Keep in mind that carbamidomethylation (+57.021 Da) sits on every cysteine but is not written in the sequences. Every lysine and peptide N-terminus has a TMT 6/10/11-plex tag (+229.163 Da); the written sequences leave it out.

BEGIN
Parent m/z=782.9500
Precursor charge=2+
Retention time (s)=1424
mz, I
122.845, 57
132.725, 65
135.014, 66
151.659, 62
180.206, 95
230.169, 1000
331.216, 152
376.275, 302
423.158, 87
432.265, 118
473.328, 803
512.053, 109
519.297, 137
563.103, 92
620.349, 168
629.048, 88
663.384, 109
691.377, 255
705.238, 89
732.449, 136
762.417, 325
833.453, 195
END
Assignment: TTSTAAASATPK, probability 0.99
Calculated monoisotopic mass: 1563.8874 Da | Precursor mass error: -1.2 ppm | Backbone bonds with an ion: 9 of 11 | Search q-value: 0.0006 | Measured neutral mass: 1563.885 Da | Residues the ladder does not order: S8-T10
Annotated peaks: 376.275 y1, 473.328 y2, 732.449 y5, 331.216 b1, 432.265 b2, 519.297 b3, 620.349 b4, 691.377 b5, 762.417 b6, 833.453 b7, 663.384 a5, 230.169 cleaved tag

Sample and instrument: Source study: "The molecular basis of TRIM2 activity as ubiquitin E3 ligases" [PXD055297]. Organisms in this study: Homo sapiens and Mus musculus. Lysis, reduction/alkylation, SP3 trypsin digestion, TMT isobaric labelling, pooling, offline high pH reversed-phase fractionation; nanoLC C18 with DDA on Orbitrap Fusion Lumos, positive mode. Conditions of this sample: method: TMT isobaric labelling, high pH reversed-phase fractionation, nanoLC-MS/MS DDA; fraction: fraction 10. Proteins were cut into peptides with trypsin. Tandem mass spectra were obtained by HCD.